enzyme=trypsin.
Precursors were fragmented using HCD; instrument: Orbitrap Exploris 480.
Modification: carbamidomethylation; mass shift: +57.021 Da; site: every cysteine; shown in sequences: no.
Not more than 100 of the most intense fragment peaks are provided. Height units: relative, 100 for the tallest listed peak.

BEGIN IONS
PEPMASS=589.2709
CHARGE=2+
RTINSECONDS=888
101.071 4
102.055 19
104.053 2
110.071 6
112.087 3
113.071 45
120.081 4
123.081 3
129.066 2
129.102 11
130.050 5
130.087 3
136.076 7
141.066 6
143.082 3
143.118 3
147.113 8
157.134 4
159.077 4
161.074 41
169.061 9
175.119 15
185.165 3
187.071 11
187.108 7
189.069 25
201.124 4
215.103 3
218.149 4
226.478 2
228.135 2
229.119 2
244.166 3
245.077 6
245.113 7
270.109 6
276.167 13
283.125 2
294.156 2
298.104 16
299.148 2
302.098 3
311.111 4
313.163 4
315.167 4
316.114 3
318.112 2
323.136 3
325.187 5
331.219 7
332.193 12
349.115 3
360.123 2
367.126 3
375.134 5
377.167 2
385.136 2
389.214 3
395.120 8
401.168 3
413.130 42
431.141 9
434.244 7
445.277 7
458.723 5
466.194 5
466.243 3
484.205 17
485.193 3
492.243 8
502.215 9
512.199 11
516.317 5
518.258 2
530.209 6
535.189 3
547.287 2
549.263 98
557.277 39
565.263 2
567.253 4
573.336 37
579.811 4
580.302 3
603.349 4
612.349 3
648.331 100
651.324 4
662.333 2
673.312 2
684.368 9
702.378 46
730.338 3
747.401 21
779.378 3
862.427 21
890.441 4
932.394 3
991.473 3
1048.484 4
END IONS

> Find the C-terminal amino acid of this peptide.
Arginine (R).

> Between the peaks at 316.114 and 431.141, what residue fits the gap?
gap=115.027; residue=asparagine (N) with deamidation; residue mass=115.027

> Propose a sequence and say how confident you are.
{"EGEN(deam)VVGSETR": "firm"}

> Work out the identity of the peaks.
m/z 648.331: y6
m/z 549.263: y5
m/z 413.130: b4-H2O
m/z 747.401: y7
m/z 862.427: y8
m/z 102.055: a1
m/z 298.104: b3-H2O
m/z 175.119: y1
m/z 276.167: y2
m/z 512.199: b5-H2O
m/z 187.071: b2
m/z 169.061: b2-H2O
m/z 431.141: b4
m/z 502.215: a5
m/z 492.243: y4
m/z 187.108: internal-N(deam)V-CO
m/z 530.209: b5
m/z 245.077: internal-EN(deam)
m/z 1048.484: y10
m/z 159.077: a2
m/z 302.098: internal-GEN(deam)
m/z 112.087: immonium R-NH3
m/z 401.168: internal-GEN(deam)V
m/z 215.103: internal-N(deam)V
m/z 316.114: b3
m/z 991.473: y9